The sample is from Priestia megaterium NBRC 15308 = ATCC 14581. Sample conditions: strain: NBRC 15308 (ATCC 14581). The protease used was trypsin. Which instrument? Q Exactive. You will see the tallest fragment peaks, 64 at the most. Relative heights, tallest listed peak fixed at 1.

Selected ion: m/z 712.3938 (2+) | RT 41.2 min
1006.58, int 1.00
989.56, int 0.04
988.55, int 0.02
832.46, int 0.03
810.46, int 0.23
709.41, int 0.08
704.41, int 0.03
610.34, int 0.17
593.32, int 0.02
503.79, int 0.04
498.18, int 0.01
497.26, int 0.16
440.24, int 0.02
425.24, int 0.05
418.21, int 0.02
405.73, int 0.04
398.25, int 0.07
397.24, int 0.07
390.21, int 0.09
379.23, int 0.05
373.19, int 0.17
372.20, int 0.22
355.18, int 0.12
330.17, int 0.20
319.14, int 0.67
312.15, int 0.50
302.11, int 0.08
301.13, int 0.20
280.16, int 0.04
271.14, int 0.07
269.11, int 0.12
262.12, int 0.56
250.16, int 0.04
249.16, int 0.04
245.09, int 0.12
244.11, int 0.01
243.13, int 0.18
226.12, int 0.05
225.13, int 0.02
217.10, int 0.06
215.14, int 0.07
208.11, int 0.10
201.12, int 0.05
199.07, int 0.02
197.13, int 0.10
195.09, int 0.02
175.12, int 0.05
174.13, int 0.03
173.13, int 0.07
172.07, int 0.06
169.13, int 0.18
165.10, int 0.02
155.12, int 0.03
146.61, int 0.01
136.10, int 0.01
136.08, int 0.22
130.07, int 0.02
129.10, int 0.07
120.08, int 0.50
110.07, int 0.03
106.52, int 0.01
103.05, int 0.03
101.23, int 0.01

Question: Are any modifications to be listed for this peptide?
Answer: None.

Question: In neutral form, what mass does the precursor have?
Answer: The m/z less the proton mass (1.00728), all multiplied by 2, is 1422.773 Da.

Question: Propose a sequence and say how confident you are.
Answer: {"FNGVPVTVIGHQR": "99%"}

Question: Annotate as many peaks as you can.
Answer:
mz,ion
175.12,y(1)+
440.24,y(3)+
497.26,y(4)+
610.34,y(5)+
709.41,y(6)+
810.46,y(7)+
405.73,y(7)++
1006.58,y(9)+
503.79,y(9)++
262.12,b(2)+
319.14,b(3)+
418.21,b(4)+
593.32,y(5)-NH3+
989.56,y(9)-NH3+
245.09,b(2)-NH3+
301.13,b(3)-H2O+
302.11,b(3)-NH3+
390.21,a(4)+
169.13,VP-CO internal
172.07,NG internal
173.13,VT-CO internal
195.09,GH internal
197.13,VP internal
201.12,VT internal
271.14,NGV internal
397.24,VPVT internal
110.07,H immonium
120.08,F immonium

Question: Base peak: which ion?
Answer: The signal at m/z 1006.58 corresponds to y(9)+, namely the last 9 residues (PVTVIGHQR), charge 1+.

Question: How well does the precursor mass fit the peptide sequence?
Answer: theoretical_mz=712.3939; error=-0.1 ppm.

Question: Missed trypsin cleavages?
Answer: No site was missed.

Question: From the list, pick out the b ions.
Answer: b2, b3 and b4.